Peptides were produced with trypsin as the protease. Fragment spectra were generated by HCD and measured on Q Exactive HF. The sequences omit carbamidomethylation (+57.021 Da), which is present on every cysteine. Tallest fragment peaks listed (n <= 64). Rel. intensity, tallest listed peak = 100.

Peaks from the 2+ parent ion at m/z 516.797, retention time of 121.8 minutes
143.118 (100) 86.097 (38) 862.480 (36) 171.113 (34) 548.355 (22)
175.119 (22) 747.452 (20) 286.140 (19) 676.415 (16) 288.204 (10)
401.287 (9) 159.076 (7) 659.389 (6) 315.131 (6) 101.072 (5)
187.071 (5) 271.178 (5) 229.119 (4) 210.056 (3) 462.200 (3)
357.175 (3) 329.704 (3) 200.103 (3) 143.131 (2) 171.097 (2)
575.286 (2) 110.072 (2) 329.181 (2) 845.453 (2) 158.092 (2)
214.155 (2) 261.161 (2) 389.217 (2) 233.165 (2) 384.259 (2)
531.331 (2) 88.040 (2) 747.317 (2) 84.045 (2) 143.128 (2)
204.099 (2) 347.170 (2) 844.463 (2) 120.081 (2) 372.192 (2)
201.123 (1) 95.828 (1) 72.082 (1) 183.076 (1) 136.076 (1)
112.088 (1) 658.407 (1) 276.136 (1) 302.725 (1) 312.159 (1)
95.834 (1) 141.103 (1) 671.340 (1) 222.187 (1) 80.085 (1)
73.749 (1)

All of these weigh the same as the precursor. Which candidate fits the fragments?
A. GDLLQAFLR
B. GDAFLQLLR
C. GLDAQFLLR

Best fit: C
In terms of matched b and y ions, the counts are 4 for A, 3 for B and 10 for C.

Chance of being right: 99%
Matched peaks:
y1	175.119
y2	288.204
y3	401.287
y4	548.355
y5	676.415
y6	747.452
y7	862.480
b2	171.113
b3	286.140
b4	357.175
y1-NH3	158.092
y2-NH3	271.178
y3-NH3	384.259
y4-NH3	531.331
y5-NH3	659.389
y7-H2O	844.463
y7-NH3	845.453
a2	143.118
a4	329.181
int. DA-CO	159.076
int. DA	187.071
int. AQ	200.103
int. LD-CO	201.123
int. LD	229.119
int. FL-CO	233.165
int. FL	261.161
int. QF	276.136
int. DAQ	315.131
int. AQF	347.170
int. QFL	389.217
int. DAQF	462.200
Q-NH3 immonium	84.045
L/I immonium	86.097
D immonium	88.040
Q immonium	101.072
R-NH3 immonium	112.088
F immonium	120.081